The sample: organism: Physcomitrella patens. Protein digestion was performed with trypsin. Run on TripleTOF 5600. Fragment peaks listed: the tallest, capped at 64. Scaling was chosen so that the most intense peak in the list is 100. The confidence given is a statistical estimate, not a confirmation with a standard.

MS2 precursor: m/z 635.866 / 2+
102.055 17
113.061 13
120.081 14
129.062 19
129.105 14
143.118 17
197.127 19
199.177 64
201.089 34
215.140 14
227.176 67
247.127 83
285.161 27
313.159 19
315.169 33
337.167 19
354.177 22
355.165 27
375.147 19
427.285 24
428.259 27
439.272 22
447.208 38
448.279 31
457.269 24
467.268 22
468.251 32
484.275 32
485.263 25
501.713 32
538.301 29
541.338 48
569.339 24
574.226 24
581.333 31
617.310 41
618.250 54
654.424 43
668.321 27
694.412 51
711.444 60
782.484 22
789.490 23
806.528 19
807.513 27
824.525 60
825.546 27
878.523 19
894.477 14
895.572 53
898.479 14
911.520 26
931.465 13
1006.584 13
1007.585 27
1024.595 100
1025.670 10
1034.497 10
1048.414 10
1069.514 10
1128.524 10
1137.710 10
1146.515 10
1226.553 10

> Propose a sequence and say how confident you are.
  IIISNLGIAELD (confident)

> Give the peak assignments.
{"imm. E": 102.055, "a2+": 199.177, "AE internal": 201.089, "b2+": 227.176, "y2+": 247.127, "ISN internal": 315.169, "b4+": 427.285, "y4+": 447.208, "b5+": 541.338, "y6+": 617.310, "b6+": 654.424, "b7-NH3+": 694.412, "b7+": 711.444, "b8-H2O+": 806.528, "b8-NH3+": 807.513, "b8+": 824.525, "b9-NH3+": 878.523, "b9+": 895.572, "y9+": 931.465, "b10-H2O+": 1006.584, "b10-NH3+": 1007.585, "b10+": 1024.595, "b11+": 1137.710}

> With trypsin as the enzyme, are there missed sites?
Count: 0.

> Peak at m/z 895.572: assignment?
Peak m/z 895.572 -> b9+: the first 9 residues (IIISNLGIA), charge 1+.

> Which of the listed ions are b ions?
b2, b4, b5, b6, b7, b8, b9, b10 and b11.

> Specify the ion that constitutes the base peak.
Ion: b10+. m/z: 1024.595. Corresponds to the first 10 residues (IIISNLGIAE), charge 1+.